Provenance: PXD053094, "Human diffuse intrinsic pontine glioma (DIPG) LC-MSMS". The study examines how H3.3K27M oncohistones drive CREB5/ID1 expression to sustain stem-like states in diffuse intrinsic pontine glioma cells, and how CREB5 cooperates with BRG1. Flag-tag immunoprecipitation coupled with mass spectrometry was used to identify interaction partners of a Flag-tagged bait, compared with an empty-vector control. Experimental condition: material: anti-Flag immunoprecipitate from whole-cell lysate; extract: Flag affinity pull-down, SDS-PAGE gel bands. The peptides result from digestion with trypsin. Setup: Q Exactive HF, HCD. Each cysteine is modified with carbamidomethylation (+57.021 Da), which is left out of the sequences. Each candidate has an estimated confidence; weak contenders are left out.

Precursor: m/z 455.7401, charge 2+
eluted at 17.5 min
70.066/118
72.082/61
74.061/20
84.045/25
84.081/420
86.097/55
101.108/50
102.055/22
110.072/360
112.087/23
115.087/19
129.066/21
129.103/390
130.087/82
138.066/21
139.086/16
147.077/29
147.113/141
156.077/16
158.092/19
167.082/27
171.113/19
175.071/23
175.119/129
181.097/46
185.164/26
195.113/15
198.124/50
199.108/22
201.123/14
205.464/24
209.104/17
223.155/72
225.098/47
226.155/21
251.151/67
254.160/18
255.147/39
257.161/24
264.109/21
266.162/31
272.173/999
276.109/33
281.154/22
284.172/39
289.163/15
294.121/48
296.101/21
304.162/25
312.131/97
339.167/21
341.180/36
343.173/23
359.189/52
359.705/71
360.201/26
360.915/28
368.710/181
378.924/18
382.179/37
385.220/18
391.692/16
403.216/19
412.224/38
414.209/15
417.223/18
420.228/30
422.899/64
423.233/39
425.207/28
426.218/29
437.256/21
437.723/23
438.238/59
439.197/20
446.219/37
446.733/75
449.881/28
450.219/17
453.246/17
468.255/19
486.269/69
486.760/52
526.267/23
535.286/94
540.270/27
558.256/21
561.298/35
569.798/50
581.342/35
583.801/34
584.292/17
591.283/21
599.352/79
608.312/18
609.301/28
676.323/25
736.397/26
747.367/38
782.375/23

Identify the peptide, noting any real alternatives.
- SSHLTTHK	highly likely, 85%
- SSHITTHK	less likely, 15%

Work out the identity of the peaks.
y1 147.11
y2 284.17
y3 385.22
y4 486.27
y5 599.35
y6(2+) 368.71
y7(2+) 412.22
b2 175.07
b3 312.13
b5 526.27
y1-H2O 129.10
y1-NH3 130.09
y2-H2O 266.16
y4-H2O 468.26
y5-H2O 581.34
y6-H2O(2+) 359.71
y6-NH3(2+) 360.20
y7-H2O(2+) 403.22
b3-H2O 294.12
b6-H2O 609.30
a2 147.08
precursor-H2O(2+) 446.73
internal HLTT 453.25
imm(T) 74.06
imm(K-NH3) 84.08
imm(L/I) 86.10
imm(K) 101.11
imm(H) 110.07

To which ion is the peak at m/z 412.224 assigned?
m/z 412.224 is assigned as y7(2+), that is, the last 7 residues (SHLTTHK), charge 2+.

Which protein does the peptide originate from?
Zinc finger protein 708 (ZNF708, P17019), residues 320 to 327 (other genes whose proteins hold it: 17).